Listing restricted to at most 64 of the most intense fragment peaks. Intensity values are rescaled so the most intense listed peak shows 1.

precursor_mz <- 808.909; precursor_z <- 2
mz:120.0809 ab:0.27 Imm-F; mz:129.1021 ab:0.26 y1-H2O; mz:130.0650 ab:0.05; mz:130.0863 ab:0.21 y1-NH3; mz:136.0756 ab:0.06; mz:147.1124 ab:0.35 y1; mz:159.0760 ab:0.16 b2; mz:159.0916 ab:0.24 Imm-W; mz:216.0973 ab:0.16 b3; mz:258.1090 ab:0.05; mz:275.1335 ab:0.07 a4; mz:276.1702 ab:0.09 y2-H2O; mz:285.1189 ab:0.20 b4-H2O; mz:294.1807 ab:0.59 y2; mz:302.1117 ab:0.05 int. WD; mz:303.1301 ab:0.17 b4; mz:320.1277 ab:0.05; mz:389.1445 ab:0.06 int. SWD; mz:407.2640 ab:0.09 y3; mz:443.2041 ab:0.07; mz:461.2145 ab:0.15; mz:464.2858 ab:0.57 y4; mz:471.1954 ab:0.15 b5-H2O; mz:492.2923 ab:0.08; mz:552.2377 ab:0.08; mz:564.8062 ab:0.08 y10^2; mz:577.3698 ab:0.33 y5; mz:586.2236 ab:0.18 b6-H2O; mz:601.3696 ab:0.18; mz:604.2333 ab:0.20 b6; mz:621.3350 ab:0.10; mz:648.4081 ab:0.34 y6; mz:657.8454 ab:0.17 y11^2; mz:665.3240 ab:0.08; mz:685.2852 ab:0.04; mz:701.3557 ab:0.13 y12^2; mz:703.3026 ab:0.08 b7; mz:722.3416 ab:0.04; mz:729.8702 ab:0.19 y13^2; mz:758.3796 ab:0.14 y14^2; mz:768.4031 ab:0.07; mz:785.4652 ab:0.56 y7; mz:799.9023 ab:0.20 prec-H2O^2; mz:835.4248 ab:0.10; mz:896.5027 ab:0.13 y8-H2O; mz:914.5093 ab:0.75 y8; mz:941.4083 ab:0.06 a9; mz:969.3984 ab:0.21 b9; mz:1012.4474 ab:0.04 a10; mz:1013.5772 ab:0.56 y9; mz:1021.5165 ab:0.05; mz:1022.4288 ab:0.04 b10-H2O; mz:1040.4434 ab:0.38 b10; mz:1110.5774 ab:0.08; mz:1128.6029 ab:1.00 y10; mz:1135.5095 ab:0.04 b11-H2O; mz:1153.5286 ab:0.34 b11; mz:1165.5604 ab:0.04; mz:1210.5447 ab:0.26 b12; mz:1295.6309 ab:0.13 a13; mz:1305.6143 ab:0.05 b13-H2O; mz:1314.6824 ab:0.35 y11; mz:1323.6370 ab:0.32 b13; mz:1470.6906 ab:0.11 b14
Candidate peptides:
1. TGGSWDVEHAIGLFK: 99%
Formula: C74H109N19O22; Protein: aspartyl aminopeptidase (SMACR_08078, A0A8S8ZSI8); Position in protein: 508-522; Organism: Sordaria macrospora; Precursor neutral mass: 1615.803 Da

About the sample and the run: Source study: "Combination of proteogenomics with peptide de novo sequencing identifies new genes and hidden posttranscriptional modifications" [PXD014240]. This one is from Sordaria macrospora. Sample conditions: strain: R19027 (wild type); genotype: wild type; genome: PRJNA391581; material: mycelium; time: 7 days; medium: BMM liquid medium; method: trypsin digestion, pH 8. Enzyme: trypsin.